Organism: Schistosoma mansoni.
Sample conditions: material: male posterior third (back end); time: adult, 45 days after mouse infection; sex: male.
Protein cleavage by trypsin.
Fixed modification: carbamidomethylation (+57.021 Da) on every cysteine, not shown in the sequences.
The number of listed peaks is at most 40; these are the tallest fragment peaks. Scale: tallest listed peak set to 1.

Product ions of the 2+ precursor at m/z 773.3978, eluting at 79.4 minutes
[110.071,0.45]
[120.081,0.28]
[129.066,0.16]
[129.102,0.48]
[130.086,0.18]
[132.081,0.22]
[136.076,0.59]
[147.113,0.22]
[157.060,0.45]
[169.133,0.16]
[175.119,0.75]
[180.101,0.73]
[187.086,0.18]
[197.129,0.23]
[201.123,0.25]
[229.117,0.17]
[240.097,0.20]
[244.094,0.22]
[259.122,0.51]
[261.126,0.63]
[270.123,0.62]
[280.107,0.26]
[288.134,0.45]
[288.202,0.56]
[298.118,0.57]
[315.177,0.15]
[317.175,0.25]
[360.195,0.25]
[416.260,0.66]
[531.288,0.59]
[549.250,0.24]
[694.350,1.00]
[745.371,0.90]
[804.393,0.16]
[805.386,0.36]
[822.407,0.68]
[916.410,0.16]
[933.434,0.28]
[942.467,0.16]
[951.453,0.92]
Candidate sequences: {"LM(+15.99)VVDQVPVSAEDK": "highly likely"}
Calculated mass: 1544.7756 Da
Error: +3.5 ppm
Bonds covered: 5 of 13
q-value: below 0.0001
Precursor neutral mass: 1544.781 Da
Annotation:
- y(1), 147.11
- y(5), 549.25
- y(7), 745.37
- b(2), 261.13
- b(3), 360.20
- y(1)-H2O, 129.10
- y(1)-NH3, 130.09
- b(2)-CH4SO, 197.13